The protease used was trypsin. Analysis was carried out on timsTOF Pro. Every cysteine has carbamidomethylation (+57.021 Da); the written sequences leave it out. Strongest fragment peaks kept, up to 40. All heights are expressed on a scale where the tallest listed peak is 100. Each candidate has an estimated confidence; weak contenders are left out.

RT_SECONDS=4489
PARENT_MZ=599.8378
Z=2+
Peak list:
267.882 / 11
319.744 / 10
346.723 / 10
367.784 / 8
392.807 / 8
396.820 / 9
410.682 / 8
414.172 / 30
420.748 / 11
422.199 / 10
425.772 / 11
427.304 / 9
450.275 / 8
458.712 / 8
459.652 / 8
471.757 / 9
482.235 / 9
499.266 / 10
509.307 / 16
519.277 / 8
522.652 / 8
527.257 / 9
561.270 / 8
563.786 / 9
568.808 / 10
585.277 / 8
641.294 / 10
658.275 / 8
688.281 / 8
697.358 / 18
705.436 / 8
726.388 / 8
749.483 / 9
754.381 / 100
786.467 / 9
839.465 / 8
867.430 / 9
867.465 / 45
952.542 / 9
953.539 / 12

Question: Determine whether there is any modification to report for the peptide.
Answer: Negative.

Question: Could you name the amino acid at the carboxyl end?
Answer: Leucine or isoleucine [L/I].

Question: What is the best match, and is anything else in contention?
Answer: FEHIGIGLLSL
ID confidence: 99%
Other possibilities: -

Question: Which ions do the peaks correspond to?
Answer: b3 (414.172), b4 (527.257), b6 (697.358), b7 (754.381), b8 (867.465), a7 (726.388), a8 (839.465)